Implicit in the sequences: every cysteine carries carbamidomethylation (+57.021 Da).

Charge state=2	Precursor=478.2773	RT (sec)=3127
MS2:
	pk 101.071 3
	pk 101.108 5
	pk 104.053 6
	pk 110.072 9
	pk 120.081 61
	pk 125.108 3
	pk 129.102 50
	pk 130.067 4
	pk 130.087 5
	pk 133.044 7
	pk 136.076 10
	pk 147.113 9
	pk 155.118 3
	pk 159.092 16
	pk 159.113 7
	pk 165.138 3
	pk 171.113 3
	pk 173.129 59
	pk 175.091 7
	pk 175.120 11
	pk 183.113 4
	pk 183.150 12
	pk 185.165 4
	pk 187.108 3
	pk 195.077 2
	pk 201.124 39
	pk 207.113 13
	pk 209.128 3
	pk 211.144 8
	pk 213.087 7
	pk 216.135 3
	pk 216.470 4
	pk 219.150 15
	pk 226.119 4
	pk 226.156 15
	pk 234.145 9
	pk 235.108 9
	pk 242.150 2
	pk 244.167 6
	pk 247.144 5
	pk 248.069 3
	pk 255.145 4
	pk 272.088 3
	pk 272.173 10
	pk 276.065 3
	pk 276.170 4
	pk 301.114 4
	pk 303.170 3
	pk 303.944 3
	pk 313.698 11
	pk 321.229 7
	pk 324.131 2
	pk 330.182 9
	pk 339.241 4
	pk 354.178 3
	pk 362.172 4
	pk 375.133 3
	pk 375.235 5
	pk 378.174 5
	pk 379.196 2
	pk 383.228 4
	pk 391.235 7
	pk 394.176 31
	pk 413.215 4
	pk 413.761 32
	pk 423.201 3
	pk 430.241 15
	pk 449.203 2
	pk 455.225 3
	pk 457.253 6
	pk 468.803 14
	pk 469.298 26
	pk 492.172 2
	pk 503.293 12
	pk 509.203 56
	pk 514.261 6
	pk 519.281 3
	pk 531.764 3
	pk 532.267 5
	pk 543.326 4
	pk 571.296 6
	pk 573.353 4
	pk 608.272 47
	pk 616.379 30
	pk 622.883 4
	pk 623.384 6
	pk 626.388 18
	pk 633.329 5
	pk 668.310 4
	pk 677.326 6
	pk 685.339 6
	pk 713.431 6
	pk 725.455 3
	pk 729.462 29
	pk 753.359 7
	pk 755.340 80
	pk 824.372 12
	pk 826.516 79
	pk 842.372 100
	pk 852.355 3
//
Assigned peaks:
147.113,y1 +K
244.167,y2 +P
626.388,y6
313.698,y6 2+
725.455,y7 +V
826.516,y8 +T
413.761,y8 2+
129.102,y1-H2O
130.087,y1-NH3
226.156,y2-H2O
213.087,b2-H2O
101.108,imm K
Top hit: ETVPTLAPK (confidence 90%)
Modifications: none
Theoretical neutral mass: 954.5386 Da
Intensity explained: 20%
From protein: PEST proteolytic signal-containing nuclear protein (Pcnp, Q6P8I4)
Taxon: Mus musculus
Measured neutral mass: 954.540 Da
Probably co-isolated: TPQQLWYTHEK, charge 3, m/z 477.57; its peaks: y3 413.215, b4 455.225, y4 514.261, y5 677.326

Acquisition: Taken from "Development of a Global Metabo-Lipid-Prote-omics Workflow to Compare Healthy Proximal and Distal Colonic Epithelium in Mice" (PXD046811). Sample origin: Mus musculus. Digestion: trypsin. Acquired on Q Exactive HF-X with HCD.